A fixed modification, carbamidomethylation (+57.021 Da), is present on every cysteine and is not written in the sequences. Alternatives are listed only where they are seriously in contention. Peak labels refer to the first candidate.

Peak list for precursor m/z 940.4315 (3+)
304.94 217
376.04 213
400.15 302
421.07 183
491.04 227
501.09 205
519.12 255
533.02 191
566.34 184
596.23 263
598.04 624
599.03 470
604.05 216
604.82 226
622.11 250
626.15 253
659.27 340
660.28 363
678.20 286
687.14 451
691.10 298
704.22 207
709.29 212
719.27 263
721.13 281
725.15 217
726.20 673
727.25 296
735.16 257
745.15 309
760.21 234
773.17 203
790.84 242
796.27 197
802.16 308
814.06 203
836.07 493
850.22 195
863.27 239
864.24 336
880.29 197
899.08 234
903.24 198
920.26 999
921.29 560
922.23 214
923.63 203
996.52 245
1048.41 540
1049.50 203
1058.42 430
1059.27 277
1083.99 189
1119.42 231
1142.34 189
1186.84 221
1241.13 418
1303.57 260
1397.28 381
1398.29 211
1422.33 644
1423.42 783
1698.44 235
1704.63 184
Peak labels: y4 = 598.04 | y5 = 726.20 | y6 = 863.27 | y7 = 920.26 | y8 = 1048.41 | y11 = 1422.33 | y16²⁺ = 1058.42 | b5 = 519.12 | b7 = 836.07 | b10 = 1241.13 | b11 = 1397.28 | y7-NH3 = 903.24 | b5-H2O = 501.09 | a5 = 491.04 | y5 isotope = 727.25 | y7 isotope = 921.29 | y8 isotope = 1049.50 | b11 isotope = 1398.29
Rank 1: VDSGCWMLYERPNYQGHQYFLR, 0.99
Modified residues: only the fixed ones
Molecular formula: C127H179N35O35S2
Intensity explained: 39%
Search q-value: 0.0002
Order taken from the database: V1-C5, L8-E10, P12-Y14, Y19-R22

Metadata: The sample is from Mus musculus. The peptides come from proteins digested with trypsin. Acquired on LTQ Orbitrap Velos. The fragment scans are low resolution (about ±0.5 m/z).